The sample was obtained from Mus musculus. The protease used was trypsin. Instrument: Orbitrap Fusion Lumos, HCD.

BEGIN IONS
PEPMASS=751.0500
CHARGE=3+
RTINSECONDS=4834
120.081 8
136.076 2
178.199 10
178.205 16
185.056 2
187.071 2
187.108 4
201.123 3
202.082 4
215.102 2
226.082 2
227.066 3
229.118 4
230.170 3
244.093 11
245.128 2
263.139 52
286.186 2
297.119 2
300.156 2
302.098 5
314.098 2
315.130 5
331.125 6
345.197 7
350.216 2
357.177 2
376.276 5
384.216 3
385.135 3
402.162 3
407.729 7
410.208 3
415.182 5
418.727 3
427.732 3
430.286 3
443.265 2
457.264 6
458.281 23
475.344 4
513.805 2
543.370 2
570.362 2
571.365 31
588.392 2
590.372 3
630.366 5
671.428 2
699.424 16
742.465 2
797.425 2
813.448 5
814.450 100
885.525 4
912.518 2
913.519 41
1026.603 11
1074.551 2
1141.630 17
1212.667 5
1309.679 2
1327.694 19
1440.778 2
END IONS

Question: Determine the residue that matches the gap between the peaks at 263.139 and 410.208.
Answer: They sit 147.069 apart, and that matches phenylalanine (F) (residue mass 147.068).

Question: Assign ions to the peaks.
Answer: imm F at 120.081 | DA internal at 187.071 | DV-CO internal at 187.108 | LS internal at 201.123 | SN internal at 202.082 | DV internal at 215.102 | LD internal at 229.118 | tag ion at 230.170 | QD internal at 244.093 | y2-H2O at 245.128 | y2 at 263.139 | NEA-H2O internal at 297.119 | LDA internal at 300.156 | DAD internal at 302.098 | NEA internal at 315.130 | SNE internal at 331.125 | b1 at 345.197 | LQD internal at 357.177 | SNEA internal at 402.162 | y3 at 410.208 | LDAD internal at 415.182 | a2 at 430.286 | b2 at 458.281 | a3 at 543.370 | b3 at 571.365 | a4 at 671.428 | b4 at 699.424 | b5-NH3 at 797.425 | b5 at 814.450 | a6 at 885.525 | b6 at 913.519 | b7 at 1026.603 | b8 at 1141.630 | b9 at 1212.667 | b10-H2O at 1309.679 | b10 at 1327.694 | b11 at 1440.778

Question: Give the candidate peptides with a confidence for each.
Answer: (tmt)-DILQDVLDADLSNEAFPF (confidence 0.99)

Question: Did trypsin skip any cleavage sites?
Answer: Zero missed sites.

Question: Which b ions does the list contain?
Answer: b1, b2, b3, b4, b5, b6, b7, b8, b9, b10 and b11.

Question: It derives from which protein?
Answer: Sarcosine dehydrogenase, mitochondrial (Sardh, Q99LB7), residues 693 to 710.